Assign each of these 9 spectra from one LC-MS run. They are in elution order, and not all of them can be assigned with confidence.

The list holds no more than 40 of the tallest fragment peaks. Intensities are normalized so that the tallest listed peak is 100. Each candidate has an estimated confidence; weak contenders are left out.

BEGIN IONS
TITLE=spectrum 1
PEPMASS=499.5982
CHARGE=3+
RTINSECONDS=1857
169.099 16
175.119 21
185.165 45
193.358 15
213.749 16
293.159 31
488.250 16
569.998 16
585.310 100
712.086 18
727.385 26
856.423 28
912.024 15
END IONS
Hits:
1) VLDANKEAAPGQQR (good)
Mods: none
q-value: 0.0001
Protein match: Cytosolic iron-sulfur assembly component 3 (Ciao3, Q7TMW6)
Observed mass: 1495.773 Da
Order taken from the database: V1-K6, P10-Q13
Peak assignments:
int. AP	169.10
y1	175.12
a2	185.17
y5++	293.16
y5	585.31
y7	727.39
y8	856.42

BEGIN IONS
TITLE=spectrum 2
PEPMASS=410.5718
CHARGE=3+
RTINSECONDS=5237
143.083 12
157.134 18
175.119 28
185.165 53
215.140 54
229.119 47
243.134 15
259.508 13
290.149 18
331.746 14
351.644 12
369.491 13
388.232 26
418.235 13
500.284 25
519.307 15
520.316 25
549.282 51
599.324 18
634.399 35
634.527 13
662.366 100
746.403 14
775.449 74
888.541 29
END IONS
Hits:
1) AAKPSLPFVGSR (good)
Mods: none
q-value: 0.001
Protein match: Secreted protein (Q6R5G6)
Observed mass: 1228.694 Da
Order taken from the database: K3-S5, P7-F8, V9-S11
Peak assignments:
b2	143.08
y1	175.12
y7++	388.23
y4	418.24
y6	662.37
y7	775.45

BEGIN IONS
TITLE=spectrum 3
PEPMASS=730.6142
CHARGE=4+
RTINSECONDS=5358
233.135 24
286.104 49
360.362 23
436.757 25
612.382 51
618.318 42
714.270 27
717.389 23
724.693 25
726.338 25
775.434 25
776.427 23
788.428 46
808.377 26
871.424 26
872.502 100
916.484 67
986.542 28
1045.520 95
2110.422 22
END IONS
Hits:
1) AGGSNGGSGNKPQGPEAPAEGLNPYGLVAPR (tentative)
Observed mass: 2918.428 Da
Peak assignments:
y8++	436.76
y6	612.38
y7	775.43
y8	872.50
y9	986.54
Likely interfering peptide: SSEIEQAVQSLDR (2+), giving y5 618.32, y6 717.39, y7 788.43, y8 916.48, y9 1045.52

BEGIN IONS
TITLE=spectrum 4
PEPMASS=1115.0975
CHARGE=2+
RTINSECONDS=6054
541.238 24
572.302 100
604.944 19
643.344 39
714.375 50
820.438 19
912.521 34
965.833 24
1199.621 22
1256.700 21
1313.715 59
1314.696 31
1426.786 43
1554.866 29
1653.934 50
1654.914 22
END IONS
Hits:
1) GFGQSVVQLGGTSVVVAAPQEAK (good)
Mods: none
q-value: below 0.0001
Observed mass: 2228.180 Da
Order taken from the database: G1-V6, G11-V14, P19-K23
Peak assignments:
y5	572.30
y6	643.34
y7	714.38
y9	912.52
y13	1256.70
y14	1313.72
y15	1426.79
y16	1554.87
y17	1653.93

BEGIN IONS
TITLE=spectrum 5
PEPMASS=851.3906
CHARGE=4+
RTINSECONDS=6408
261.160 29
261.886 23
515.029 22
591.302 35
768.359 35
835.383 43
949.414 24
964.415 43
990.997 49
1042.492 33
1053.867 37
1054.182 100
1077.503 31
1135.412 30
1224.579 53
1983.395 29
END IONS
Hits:
1) VITNYFSAHDNDANLQM[Oxidation]DIFLEEDGNVSSK (tentative)
Observed mass: 3401.533 Da
Peak assignments:
b5	591.30
y8	835.38
y9	964.42
y10	1077.50
y11	1224.58

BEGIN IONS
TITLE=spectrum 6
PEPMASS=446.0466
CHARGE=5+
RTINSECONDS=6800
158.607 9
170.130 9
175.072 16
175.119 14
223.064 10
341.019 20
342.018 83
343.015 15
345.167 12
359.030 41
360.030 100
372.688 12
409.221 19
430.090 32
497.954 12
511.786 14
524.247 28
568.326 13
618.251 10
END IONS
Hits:
1) ALHHGIDLEKIKAYIDSFR (tentative)
Observed mass: 2225.197 Da
Peak assignments:
y1	175.12
y3	409.22
y4	524.25
b15+++	568.33

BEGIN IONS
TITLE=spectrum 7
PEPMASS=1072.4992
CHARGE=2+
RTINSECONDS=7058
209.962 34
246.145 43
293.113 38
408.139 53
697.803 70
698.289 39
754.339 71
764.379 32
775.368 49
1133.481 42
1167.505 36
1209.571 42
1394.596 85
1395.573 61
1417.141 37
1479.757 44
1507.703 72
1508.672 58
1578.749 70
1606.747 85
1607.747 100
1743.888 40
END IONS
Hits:
1) LNRFEDDNEFNLVYENL (good)
Mods: none
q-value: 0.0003
Protein match: NFAT activation molecule 1 (Nfam1, Q8R4V1)
Observed mass: 2142.984 Da
Order taken from the database: L1-D6, D7-E9, F10-N11, Y14-E15, N16-L17
Peak assignments:
y2	246.15
int. YE	293.11
b11++	697.80
b12++	754.34
b6	775.37
b9	1133.48
b11	1394.60
b12	1507.70
a13	1578.75
b13	1606.75
b13 13C	1607.75

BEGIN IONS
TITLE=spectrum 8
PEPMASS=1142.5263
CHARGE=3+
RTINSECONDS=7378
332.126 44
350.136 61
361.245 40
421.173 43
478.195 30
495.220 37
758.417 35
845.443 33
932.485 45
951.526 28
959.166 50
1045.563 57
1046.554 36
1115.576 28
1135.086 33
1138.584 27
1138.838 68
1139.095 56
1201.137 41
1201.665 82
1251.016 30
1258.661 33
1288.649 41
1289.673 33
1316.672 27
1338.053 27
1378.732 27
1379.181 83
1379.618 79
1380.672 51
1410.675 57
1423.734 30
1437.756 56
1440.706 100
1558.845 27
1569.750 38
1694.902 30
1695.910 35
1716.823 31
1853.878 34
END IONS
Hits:
1) FSDAGQPM[Oxidation]SFVLEFHFEPNDYFTNEVLTK (good)
Mods: oxidation on M8
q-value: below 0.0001
Protein match: Nucleosome assembly protein 1-like 1 (Nap1l1, P28656)
Observed mass: 3424.557 Da
Order taken from the database: F1-D3, P7-F14, P18-Y21, F22-V26, L27-K29
Peak assignments:
b3-H2O	332.13
b3	350.14
y3	361.25
b4	421.17
b5	478.20
y8	951.53
y23++	1410.68
y12	1440.71
y13	1569.75
y14	1716.82
y15	1853.88

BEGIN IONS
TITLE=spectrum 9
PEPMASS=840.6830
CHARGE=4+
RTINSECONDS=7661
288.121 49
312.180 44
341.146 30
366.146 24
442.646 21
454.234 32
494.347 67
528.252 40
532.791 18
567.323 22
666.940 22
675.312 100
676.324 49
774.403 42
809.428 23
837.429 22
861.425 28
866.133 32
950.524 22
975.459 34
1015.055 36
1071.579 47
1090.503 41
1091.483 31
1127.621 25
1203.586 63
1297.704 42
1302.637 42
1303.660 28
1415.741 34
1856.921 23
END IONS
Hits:
1) AFM[Oxidation]TADLPNELIELLEKIVLDNSVFSEHR (good)
Mods: oxidation on M3
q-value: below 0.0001
Observed mass: 3358.703 Da
Order taken from the database: A1-M3, T4-L7, P8-E10, L11-K17, S26-E27, H28-R29
Peak assignments:
int. TAD	288.12
y2	312.18
int. PNE	341.15
b3	366.15
int. LPNE	454.23
y4	528.25
y5	675.31
y6	774.40
y7	861.43
y8	975.46
y9	1090.50
y19++	1127.62
y10	1203.59
y22++	1297.70
y11	1302.64
y12	1415.74

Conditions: organism=Mus musculus. Digestion: trypsin. Mass spectrometer: Orbitrap Exploris 480. Fragmentation method: HCD.